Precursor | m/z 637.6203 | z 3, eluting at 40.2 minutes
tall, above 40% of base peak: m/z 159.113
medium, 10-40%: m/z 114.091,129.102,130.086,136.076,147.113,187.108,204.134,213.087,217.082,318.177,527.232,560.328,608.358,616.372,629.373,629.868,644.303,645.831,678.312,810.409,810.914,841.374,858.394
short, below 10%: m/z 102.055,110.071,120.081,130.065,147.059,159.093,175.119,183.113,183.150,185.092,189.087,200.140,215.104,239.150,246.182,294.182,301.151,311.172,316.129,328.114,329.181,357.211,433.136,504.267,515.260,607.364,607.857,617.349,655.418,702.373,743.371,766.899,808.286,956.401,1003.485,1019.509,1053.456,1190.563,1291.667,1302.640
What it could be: {"KAEWEVDPDYC[+71.0371]EEVK": "90%"}
Molecular formula: C84H123N19O30S; Monoisotopic mass: 1909.8404 Da; Matched intensity: 35%; Cleavages seen: 12 of 14; Source protein: Extracellular serine/threonine protein kinase FAM20C (FAM20C, Q8IXL6); Taxon: Homo sapiens; Residues whose order the peaks leave open: K1-A2
Peak assignments: 147.113 = y1, 246.182 = y2, 504.267 = y4, 678.312 = y5, 841.374 = y6, 956.401 = y7, 1053.456 = y8, 527.232 = y8 2+, 200.140 = b2, 329.181 = b3, 515.260 = b4, 644.303 = b5, 743.371 = b6, 858.394 = b7, 129.102 = y1-H2O, 130.086 = y1-NH3, 357.211 = y3-H2O, 183.113 = b2-NH3, 311.172 = b3-H2O, 328.114 = int(DPD), 433.136 = int(C[+71.0371]EE), 808.286 = int(PDYC[+71.0371]EE), 102.055 = Imm-E, 136.076 = Imm-Y, 159.093 = Imm-W

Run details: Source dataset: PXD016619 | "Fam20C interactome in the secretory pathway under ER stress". Sample: Homo sapiens. Sample details: strain: HepG2; material: cells; genotype: FLAG-tagged Fam20C overexpression; extract: anti-FLAG immunoprecipitation, in-gel digest. The sample was digested using trypsin. Acquired on Q Exactive with HCD.